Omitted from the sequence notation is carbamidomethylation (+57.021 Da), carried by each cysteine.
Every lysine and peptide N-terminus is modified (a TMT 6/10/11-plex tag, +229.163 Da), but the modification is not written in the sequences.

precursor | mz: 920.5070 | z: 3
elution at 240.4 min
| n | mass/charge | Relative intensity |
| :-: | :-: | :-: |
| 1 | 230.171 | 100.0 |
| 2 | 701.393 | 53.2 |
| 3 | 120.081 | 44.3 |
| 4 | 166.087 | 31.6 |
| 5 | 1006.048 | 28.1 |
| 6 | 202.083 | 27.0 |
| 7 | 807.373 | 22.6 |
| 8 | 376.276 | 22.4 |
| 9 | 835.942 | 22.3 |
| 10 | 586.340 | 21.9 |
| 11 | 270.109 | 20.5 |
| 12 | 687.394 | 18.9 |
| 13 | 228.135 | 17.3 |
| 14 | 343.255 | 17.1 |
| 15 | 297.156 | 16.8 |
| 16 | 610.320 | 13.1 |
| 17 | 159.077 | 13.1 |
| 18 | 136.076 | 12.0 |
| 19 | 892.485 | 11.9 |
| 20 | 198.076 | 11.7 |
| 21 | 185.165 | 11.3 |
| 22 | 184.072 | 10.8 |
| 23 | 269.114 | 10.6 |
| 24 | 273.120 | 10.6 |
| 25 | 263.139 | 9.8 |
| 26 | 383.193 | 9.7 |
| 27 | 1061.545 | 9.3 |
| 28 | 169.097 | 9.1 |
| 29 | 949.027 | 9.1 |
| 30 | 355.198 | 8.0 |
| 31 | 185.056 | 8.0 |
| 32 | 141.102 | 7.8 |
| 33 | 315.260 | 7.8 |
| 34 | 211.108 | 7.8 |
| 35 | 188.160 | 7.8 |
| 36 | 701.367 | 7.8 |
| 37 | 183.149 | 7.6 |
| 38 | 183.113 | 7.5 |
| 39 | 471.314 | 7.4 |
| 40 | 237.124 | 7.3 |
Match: LQDDSAANKPGDLLNVVLNSAF - 0.99
Mods: only the fixed ones | Formula: C116[13C]8H201N29[15N]2O39 | Precursor mass error: +3.1 ppm | Matched intensity: 60% | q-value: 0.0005
Interpreted peaks: 230.17 (cleaved tag); 701.39 (b9²⁺); 120.08 (imm(F)); 166.09 (y1); 1006.05 (b15²⁺); 835.94 (b12²⁺); 586.34 (b3); 270.11 (int(PGD)); 343.26 (b1); 610.32 (int(PGDLLN)); 892.49 (b13²⁺); 273.12 (int(NSA)); 383.19 (int(PGDL)); 949.03 (b14²⁺); 315.26 (a1); 701.37 (b4); 471.31 (b2); 237.12 (y2)

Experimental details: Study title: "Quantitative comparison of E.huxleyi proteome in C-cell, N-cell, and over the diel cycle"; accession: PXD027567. This sample is of Emiliania huxleyi origin. Enzymatic digestion was performed using trypsin. These are HCD spectra acquired on Q Exactive HF.